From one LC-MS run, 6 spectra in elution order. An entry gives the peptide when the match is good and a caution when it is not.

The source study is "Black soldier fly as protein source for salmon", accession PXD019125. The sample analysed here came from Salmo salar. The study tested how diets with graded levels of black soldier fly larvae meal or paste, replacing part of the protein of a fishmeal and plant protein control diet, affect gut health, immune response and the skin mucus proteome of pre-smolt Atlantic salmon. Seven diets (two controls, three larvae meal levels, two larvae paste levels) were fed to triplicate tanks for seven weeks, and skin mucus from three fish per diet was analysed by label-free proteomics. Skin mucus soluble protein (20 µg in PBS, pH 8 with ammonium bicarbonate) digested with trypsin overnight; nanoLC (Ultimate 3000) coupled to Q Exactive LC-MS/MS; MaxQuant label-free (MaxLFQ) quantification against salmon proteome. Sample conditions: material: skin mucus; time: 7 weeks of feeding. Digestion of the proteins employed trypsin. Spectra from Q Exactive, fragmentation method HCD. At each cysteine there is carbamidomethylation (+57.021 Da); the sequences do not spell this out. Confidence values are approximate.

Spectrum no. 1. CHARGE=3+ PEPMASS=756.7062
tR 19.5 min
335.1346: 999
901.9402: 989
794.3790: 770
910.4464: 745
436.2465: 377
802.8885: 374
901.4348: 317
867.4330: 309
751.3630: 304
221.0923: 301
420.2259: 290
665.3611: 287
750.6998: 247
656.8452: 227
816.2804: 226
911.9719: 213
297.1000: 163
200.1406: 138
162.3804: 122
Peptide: YGNISKCDVIMDRETGRPR at M+1 [very likely]
Calculated monoisotopic mass: 2266.0947 Da; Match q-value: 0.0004; Measured neutral mass: 2267.097 Da (M+1 peak); Stretches of unproven order: Y1-G2, S5-K6, C7-D8, V9-D12, R13-R19
Ion assignments:
335.1346: 999 <b3>
901.9402: 989 <y15-17^2>
794.3790: 770 <y13-17^2>
910.4464: 745 <y15^2>
436.2465: 377 <y7^2>
802.8885: 374 <y13^2>
901.4348: 317 <y15-18^2>
867.4330: 309 <unknown>
751.3630: 304 <unknown>
221.0923: 301 <b2>
420.2259: 290 <unknown>
665.3611: 287 <y11^2>
750.6998: 247 <precursor-17^3>
656.8452: 227 <y11-17^2>
816.2804: 226 <unknown>
911.9719: 213 <unknown>
297.1000: 163 <unknown>
200.1406: 138 <unknown>
162.3804: 122 <unknown>

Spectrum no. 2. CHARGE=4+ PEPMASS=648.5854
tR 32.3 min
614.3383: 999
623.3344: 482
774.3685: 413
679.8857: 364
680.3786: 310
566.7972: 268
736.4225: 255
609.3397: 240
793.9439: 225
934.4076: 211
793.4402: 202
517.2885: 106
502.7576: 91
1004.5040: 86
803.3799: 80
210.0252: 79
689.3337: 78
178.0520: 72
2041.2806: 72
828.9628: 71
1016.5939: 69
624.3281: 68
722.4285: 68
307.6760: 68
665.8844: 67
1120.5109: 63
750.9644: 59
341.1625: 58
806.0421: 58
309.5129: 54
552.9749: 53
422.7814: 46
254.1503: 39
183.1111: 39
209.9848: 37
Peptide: KLGHERPADQILLNACCPGWVR at M+1 [very likely]
Calculated monoisotopic mass: 2589.3057 Da; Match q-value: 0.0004; Species: Salmo salar; Measured neutral mass: 2590.312 Da (M+1 peak); Stretches of unproven order: K1-D9, G19-R22
Ion assignments:
614.3383: 999 <y5>
623.3344: 482 <b11^2>
774.3685: 413 <y6>
679.8857: 364 <b12^2>
680.3786: 310 <unknown>
566.7972: 268 <b10^2>
736.4225: 255 <b13^2>
609.3397: 240 <unknown>
793.9439: 225 <b14^2 M+1>
934.4076: 211 <y7>
793.4402: 202 <b14^2>
517.2885: 106 <y4>
502.7576: 91 <b9^2>
1004.5040: 86 <y17-18^2>
803.3799: 80 <unknown>
210.0252: 79 <unknown>
689.3337: 78 <unknown>
178.0520: 72 <unknown>
2041.2806: 72 <unknown>
828.9628: 71 <b15^2>
1016.5939: 69 <unknown>
624.3281: 68 <unknown>
722.4285: 68 <unknown>
307.6760: 68 <y5^2>
665.8844: 67 <unknown>
1120.5109: 63 <unknown>
750.9644: 59 <unknown>
341.1625: 58 <internal PGW>
806.0421: 58 <unknown>
309.5129: 54 <unknown>
552.9749: 53 <b15^3>
422.7814: 46 <unknown>
254.1503: 39 <unknown>
183.1111: 39 <unknown>
209.9848: 37 <unknown>

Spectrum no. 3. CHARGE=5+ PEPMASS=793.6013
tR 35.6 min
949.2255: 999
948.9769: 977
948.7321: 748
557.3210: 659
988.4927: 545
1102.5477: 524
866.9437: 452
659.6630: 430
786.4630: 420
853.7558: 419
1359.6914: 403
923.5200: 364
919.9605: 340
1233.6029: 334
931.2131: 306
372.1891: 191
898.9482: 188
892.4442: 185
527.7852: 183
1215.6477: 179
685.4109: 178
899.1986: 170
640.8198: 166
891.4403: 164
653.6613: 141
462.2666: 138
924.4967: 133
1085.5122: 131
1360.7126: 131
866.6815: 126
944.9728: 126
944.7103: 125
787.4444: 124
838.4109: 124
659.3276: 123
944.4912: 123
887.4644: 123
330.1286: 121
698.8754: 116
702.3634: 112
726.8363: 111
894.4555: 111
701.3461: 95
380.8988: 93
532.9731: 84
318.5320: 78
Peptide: AVAEELATERGYLPAASEKHGNWGAGLEMHTKPWVR at M+2 [very likely]
Calculated monoisotopic mass: 3960.9693 Da; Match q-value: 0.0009; Species: Salmo salar; Measured neutral mass: 3962.970 Da (M+2 peak); Stretches of unproven order: A1-L13, P14-K19, N22-E28, P33-R36
Ion assignments:
949.2255: 999 <unknown>
948.9769: 977 <unknown>
948.7321: 748 <unknown>
557.3210: 659 <y4>
988.4927: 545 <y17^2>
1102.5477: 524 <unknown>
866.9437: 452 <unknown>
659.6630: 430 <y17^3 M+1>
786.4630: 420 <y6>
853.7558: 419 <y23^3>
1359.6914: 403 <unknown>
923.5200: 364 <y7>
919.9605: 340 <y16^2>
1233.6029: 334 <unknown>
931.2131: 306 <unknown>
372.1891: 191 <unknown>
898.9482: 188 <unknown>
892.4442: 185 <unknown>
527.7852: 183 <y8^2>
1215.6477: 179 <unknown>
685.4109: 178 <y5>
899.1986: 170 <unknown>
640.8198: 166 <unknown>
891.4403: 164 <y15^2>
653.6613: 141 <unknown>
462.2666: 138 <y7^2>
924.4967: 133 <unknown>
1085.5122: 131 <unknown>
1360.7126: 131 <unknown>
866.6815: 126 <unknown>
944.9728: 126 <unknown>
944.7103: 125 <unknown>
787.4444: 124 <unknown>
838.4109: 124 <unknown>
659.3276: 123 <y17^3>
944.4912: 123 <unknown>
887.4644: 123 <unknown>
330.1286: 121 <internal AEE>
698.8754: 116 <unknown>
702.3634: 112 <b13^2>
726.8363: 111 <unknown>
894.4555: 111 <unknown>
701.3461: 95 <unknown>
380.8988: 93 <unknown>
532.9731: 84 <unknown>
318.5320: 78 <unknown>

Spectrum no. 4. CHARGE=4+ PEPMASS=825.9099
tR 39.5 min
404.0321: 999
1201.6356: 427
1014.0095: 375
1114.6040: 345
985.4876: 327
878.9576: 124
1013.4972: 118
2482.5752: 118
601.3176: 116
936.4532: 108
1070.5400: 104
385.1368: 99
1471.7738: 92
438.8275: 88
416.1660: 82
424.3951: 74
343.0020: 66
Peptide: TSGKPVCASLCIGPDGDLNGVSPGDCAVRLVK at M+1 [toss-up]; or TSGKPVCASLCIGPDGDLN[+0.9840]GVSPGDCAVRLVK [long shot]
Either deamidation, or the instrument picked a heavier isotope.
Measured neutral mass: 3299.610 Da (M+1 peak)
Ion assignments (top candidate):
404.0321: 999 <unknown>
1201.6356: 427 <y11>
1014.0095: 375 <unknown>
1114.6040: 345 <y10>
985.4876: 327 <unknown>
878.9576: 124 <y17^2>
1013.4972: 118 <y20^2>
2482.5752: 118 <unknown>
601.3176: 116 <y11^2>
936.4532: 108 <y18^2>
1070.5400: 104 <unknown>
385.1368: 99 <internal PDGD>
1471.7738: 92 <y14>
438.8275: 88 <unknown>
416.1660: 82 <unknown>
424.3951: 74 <unknown>
343.0020: 66 <unknown>

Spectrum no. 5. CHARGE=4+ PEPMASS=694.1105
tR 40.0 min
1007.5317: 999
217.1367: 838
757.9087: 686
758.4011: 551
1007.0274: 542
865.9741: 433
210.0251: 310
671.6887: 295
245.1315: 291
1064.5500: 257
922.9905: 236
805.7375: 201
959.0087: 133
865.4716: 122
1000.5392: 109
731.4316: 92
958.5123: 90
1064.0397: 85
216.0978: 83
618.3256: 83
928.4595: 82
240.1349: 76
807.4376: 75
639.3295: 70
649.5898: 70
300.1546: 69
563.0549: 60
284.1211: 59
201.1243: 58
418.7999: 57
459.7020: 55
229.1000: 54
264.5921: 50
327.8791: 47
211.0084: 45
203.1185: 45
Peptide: LMLGETNPADSKPGSIRGDLCITLGR at M+2 [very likely]
Calculated monoisotopic mass: 2770.4106 Da; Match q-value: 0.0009; Species: Salmo salar; Measured neutral mass: 2772.413 Da (M+2 peak); Stretches of unproven order: L1-M2, L3-T6, S11-K12, P13-R26
Ion assignments:
1007.5317: 999 <y19^2 M+1>
217.1367: 838 <a2>
757.9087: 686 <y14^2>
758.4011: 551 <unknown>
1007.0274: 542 <y19^2>
865.9741: 433 <y16^2 M+1>
210.0251: 310 <unknown>
671.6887: 295 <y19^3>
245.1315: 291 <b2>
1064.5500: 257 <y20^2 M+1>
922.9905: 236 <y17^2>
805.7375: 201 <unknown>
959.0087: 133 <y18^2 M+1>
865.4716: 122 <y16^2>
1000.5392: 109 <unknown>
731.4316: 92 <unknown>
958.5123: 90 <y18^2>
1064.0397: 85 <y20^2>
216.0978: 83 <internal TN>
618.3256: 83 <unknown>
928.4595: 82 <unknown>
240.1349: 76 <unknown>
807.4376: 75 <unknown>
639.3295: 70 <y18^3>
649.5898: 70 <unknown>
300.1546: 69 <internal LGE>
563.0549: 60 <unknown>
284.1211: 59 <internal PAD>
201.1243: 58 <internal SI>
418.7999: 57 <unknown>
459.7020: 55 <unknown>
229.1000: 54 <unknown>
264.5921: 50 <unknown>
327.8791: 47 <unknown>
211.0084: 45 <unknown>
203.1185: 45 <unknown>

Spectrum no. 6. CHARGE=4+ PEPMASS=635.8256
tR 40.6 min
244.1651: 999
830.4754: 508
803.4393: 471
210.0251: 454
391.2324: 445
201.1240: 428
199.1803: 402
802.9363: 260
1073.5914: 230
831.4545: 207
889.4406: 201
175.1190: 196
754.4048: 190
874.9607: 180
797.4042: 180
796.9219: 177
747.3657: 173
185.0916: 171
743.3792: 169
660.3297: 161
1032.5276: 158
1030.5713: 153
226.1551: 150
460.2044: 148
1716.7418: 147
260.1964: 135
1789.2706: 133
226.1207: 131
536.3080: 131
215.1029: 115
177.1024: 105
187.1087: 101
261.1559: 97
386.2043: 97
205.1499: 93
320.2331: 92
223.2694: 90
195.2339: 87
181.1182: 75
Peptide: LSSGSLDMGSPSFSIDKPDVKFPK at M+1 [very likely]
Calculated monoisotopic mass: 2538.2676 Da; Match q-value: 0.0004; Species: Salmo salar; Measured neutral mass: 2539.273 Da (M+1 peak); Stretches of unproven order: L1-S2, S3-M8, G9-S10, S12-I15, D16-K17, P18-K21, P23-K24
Ion assignments:
244.1651: 999 <y2>
830.4754: 508 <y7>
803.4393: 471 <y14^2 M+1>
210.0251: 454 <unknown>
391.2324: 445 <y3>
201.1240: 428 <b2>
199.1803: 402 <unknown>
802.9363: 260 <y14^2>
1073.5914: 230 <y9>
831.4545: 207 <unknown>
889.4406: 201 <unknown>
175.1190: 196 <unknown>
754.4048: 190 <y13^2>
874.9607: 180 <y16^2>
797.4042: 180 <unknown>
796.9219: 177 <unknown>
747.3657: 173 <unknown>
185.0916: 171 <internal SP>
743.3792: 169 <unknown>
660.3297: 161 <unknown>
1032.5276: 158 <unknown>
1030.5713: 153 <unknown>
226.1551: 150 <y2-18>
460.2044: 148 <unknown>
1716.7418: 147 <unknown>
260.1964: 135 <unknown>
1789.2706: 133 <unknown>
226.1207: 131 <unknown>
536.3080: 131 <unknown>
215.1029: 115 <internal DV>
177.1024: 105 <unknown>
187.1087: 101 <internal DV-28>
261.1559: 97 <unknown>
386.2043: 97 <unknown>
205.1499: 93 <unknown>
320.2331: 92 <unknown>
223.2694: 90 <unknown>
195.2339: 87 <unknown>
181.1182: 75 <unknown>